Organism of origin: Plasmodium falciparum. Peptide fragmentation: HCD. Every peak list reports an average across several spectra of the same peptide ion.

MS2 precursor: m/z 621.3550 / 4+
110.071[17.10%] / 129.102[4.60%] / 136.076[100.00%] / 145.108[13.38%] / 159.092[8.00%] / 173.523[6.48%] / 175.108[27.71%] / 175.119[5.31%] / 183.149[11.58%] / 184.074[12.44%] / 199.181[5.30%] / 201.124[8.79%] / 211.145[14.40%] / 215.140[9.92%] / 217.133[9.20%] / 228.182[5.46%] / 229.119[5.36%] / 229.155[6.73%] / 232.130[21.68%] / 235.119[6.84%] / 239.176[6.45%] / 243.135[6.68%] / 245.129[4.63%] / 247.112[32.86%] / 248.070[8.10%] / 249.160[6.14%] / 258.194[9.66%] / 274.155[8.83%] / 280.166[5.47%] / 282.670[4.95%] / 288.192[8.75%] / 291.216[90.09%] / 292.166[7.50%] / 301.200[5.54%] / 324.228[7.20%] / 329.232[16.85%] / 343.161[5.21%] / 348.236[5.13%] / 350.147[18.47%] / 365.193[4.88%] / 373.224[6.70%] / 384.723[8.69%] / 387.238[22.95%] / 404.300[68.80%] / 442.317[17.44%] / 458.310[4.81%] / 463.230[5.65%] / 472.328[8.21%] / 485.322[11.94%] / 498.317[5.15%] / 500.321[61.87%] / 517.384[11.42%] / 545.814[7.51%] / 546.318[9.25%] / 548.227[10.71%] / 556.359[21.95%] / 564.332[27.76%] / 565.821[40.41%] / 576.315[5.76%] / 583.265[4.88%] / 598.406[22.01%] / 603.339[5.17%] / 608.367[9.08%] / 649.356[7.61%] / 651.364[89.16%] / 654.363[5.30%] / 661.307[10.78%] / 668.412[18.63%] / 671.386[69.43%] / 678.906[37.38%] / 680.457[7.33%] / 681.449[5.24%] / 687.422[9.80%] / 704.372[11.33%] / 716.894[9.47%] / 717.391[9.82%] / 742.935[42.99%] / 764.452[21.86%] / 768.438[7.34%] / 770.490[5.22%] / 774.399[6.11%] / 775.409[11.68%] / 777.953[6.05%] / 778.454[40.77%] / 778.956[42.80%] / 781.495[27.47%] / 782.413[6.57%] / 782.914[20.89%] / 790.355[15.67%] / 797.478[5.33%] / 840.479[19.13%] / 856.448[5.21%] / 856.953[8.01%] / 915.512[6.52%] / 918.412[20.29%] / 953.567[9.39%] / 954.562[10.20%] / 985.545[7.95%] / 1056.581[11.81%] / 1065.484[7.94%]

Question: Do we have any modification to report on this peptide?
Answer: Yes, an iTRAQ 4-plex tag on the N-terminus, carbamidomethylation on C17 and an iTRAQ 4-plex tag on K19.

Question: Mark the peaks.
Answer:
291.216 y1
404.300 y2
564.332 y3
282.670 y3²⁺
651.364 y4
764.452 y5
274.155 b1
387.238 b2
500.321 b3
668.412 b5
781.495 b6
565.821 b9²⁺
678.906 b11²⁺
742.935 b12²⁺
778.454 b13²⁺
546.318 y3-H2O
472.328 a3
183.149 int. IP-CO
201.124 int. IS
211.145 int. IP
229.119 int. DI
235.119 int. PH
248.070 int. SC(cam)
324.228 int. LIP
350.147 int. PHD
463.230 int. IPHD
576.315 int. PHDIL
704.372 int. PHDILQ
110.071 H immonium
136.076 Y immonium
145.108 cleaved tag
778.956 b13²⁺ iso1

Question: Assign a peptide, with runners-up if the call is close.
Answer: {"(itraq4)-ELIPAIPHDILQAYISC(cam)LK(itraq4)": "confident, 99%"}

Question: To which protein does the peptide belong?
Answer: Origin recognition complex subunit 5 (ORC5, O96237), residues 254 to 272.

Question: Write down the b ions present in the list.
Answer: b1, b2, b3, b5, b6, b9, b11, b12 and b13.

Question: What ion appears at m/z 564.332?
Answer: mz=564.332; ion=y3; description=the last 3 residues (CLK), charge 1+